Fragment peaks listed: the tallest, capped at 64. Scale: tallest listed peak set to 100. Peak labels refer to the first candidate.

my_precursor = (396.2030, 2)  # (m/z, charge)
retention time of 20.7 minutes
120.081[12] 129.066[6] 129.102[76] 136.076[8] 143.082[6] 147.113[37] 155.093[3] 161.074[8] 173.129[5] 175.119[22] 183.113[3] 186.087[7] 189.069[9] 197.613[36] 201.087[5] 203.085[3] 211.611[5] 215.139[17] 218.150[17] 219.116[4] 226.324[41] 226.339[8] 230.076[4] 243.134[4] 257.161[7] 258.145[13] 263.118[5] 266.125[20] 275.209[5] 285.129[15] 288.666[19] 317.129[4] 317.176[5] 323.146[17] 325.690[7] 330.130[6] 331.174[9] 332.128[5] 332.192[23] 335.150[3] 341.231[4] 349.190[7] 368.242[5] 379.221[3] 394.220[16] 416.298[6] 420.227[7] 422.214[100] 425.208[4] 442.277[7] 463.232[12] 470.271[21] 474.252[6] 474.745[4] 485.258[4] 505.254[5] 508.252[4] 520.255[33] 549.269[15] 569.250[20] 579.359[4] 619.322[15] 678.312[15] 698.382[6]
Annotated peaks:
147.113 → y1
218.150 → y2
349.190 → y3
420.227 → y4
549.269 → y5
678.312 → y6
243.134 → b2
129.102 → y1-H2O
425.208 → b4-H2O
215.139 → a2
Peptide candidates:
  LEEAMAK, good, 90%
Precursor error: +2.5 ppm; Share of listed intensity explained: 24%; Bond coverage: 6 of 6; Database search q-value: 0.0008; From protein: Glutathione S-transferase omega (Gsto1, A6JHR8); Position in protein: 153-159; Residues the ladder does not order: none

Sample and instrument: Sample from Rattus norvegicus. Proteolytic enzyme: trypsin. Instrument: Orbitrap Exploris 480.